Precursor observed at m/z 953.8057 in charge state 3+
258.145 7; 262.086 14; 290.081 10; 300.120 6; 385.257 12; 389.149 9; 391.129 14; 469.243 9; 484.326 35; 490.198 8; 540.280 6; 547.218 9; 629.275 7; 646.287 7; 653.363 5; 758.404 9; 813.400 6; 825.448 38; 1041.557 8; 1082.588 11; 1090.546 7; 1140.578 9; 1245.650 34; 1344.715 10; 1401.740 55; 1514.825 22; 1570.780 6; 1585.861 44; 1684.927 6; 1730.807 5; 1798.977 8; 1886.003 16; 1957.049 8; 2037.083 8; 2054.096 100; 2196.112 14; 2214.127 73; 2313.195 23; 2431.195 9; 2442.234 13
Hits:
* GVTC[Carbamidomethyl]EVC[Carbamidomethyl]PASNVALGVYEKPEDVPLR, 99%
Mods: carbamidomethylation on C4 and carbamidomethylation on C7 | Chemical formula: C123H199N33O41S2 | Explained intensity: 89% | Bonds covered: 18 of 25 | Protein match: Aminodeoxyfutalosine deaminase (SRIMR7_22205, A0ABY3Z525) | Taxon: Streptomyces rimosus | Stretches of unproven order: G1-T3, E18-K19, P20-D22, P24-R26
Peak labels:
258.145 7 b3; 262.086 14 int(TC[Carbamidomethyl]); 290.081 10 int(C[Carbamidomethyl]E); 300.120 6 ?; 385.257 12 y3; 389.149 9 int(C[Carbamidomethyl]EV); 391.129 14 int(TC[Carbamidomethyl]E); 469.243 9 int(PASNV); 484.326 35 y4; 490.198 8 int(VTC[Carbamidomethyl]E); 540.280 6 int(PASNVA); 547.218 9 b5; 629.275 7 ?; 646.287 7 b6; 653.363 5 ?; 758.404 9 ?; 813.400 6 ?; 825.448 38 y7; 1041.557 8 ?; 1082.588 11 y9; 1090.546 7 ?; 1140.578 9 ?; 1245.650 34 y10; 1344.715 10 y11; 1401.740 55 y12; 1514.825 22 y13; 1570.780 6 ?; 1585.861 44 y14; 1684.927 6 y15; 1730.807 5 ?; 1798.977 8 y16; 1886.003 16 y17; 1957.049 8 y18; 2037.083 8 y19-NH3; 2054.096 100 y19; 2196.112 14 y20-H2O; 2214.127 73 y20; 2313.195 23 y21; 2431.195 9 ?; 2442.234 13 y22

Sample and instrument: The sample was prepared from Streptomyces rimosus subsp. rimosus. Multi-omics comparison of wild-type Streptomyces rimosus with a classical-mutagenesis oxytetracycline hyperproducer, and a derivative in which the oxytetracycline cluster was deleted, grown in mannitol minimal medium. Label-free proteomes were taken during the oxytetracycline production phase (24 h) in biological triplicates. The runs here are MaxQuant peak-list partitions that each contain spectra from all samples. The sample: material: cells. For digestion, trypsin was used. These spectra were measured on Q Exactive HF. The peak lists were processed by MaxQuant, which moves fragments of known charge to their 1+ m/z.